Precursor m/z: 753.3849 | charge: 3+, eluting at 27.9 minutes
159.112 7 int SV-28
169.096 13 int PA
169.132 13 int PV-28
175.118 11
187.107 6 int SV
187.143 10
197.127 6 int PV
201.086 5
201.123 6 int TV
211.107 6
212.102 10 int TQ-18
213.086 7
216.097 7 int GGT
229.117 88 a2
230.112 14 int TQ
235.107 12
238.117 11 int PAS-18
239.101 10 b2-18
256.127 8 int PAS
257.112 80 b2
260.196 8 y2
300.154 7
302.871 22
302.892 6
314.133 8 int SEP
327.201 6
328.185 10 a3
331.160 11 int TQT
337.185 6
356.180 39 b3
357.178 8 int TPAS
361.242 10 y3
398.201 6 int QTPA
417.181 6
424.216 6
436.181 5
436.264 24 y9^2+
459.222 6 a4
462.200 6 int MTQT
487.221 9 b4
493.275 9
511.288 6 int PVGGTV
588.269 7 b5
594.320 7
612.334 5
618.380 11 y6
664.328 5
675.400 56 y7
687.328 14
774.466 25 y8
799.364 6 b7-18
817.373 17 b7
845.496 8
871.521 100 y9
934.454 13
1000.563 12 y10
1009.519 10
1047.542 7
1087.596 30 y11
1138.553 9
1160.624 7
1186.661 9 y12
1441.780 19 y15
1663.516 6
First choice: (ac)-DVVMTQTPASVSEPVGGTVTIK 90%
Precursor mass error: -8.1 ppm
Share of listed intensity explained: 77%
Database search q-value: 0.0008
Residues the ladder does not order: D1-V2, Q6-T7, P8-S10, G17-V19, I21-K22

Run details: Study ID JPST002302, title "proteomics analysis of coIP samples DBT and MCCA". Sample: Mus musculus. Experimental condition: genotype: wild type; treatment: anti-DBT antibody pull-down. Enzymatic digestion was performed using trypsin. Data were collected with HCD fragmentation on Q Exactive.